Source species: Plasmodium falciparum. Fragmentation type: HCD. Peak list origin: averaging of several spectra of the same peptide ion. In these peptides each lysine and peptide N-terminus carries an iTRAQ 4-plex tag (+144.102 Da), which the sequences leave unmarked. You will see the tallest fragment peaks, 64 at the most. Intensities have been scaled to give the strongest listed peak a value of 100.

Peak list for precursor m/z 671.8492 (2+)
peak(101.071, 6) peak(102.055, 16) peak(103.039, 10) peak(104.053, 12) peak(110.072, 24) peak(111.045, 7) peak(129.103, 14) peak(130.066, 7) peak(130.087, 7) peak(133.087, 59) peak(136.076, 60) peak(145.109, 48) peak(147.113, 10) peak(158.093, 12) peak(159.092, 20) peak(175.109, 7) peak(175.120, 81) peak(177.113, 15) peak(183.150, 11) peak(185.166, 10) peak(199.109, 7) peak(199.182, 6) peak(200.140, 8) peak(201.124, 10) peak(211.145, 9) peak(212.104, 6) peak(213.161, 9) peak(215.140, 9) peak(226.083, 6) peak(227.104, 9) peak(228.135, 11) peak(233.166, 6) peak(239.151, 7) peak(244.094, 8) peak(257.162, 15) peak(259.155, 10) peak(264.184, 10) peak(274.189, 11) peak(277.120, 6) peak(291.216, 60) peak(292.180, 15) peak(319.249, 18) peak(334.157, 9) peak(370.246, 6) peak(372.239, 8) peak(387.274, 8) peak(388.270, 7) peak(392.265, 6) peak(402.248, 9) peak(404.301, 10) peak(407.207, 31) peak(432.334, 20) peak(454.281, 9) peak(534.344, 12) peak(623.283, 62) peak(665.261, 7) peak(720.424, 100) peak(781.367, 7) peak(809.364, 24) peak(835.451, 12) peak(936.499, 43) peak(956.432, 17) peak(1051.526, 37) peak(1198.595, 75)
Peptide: FDTDWFIVR
Probability: 0.99
Formula: C62[13C]3H91N14[15N]O16
Intensity explained: 49%
Bonds covered: 8 of 8
Residues whose order the peaks leave open: none
Fragment matches:
m/z 145.109: cleaved tag
m/z 158.093: y1-NH3
m/z 159.092: immonium W
m/z 175.120: y1
m/z 185.166: IV-CO internal
m/z 213.161: IV internal
m/z 257.162: y2-NH3
m/z 264.184: a1
m/z 274.189: y2
m/z 292.180: b1
m/z 334.157: WF internal
m/z 370.246: y3-NH3
m/z 387.274: y3
m/z 407.207: b2
m/z 534.344: y4
m/z 623.283: b4
m/z 720.424: y5
m/z 781.367: a5
m/z 809.364: b5
m/z 835.451: y6
m/z 936.499: y7
m/z 956.432: b6
m/z 1051.526: y8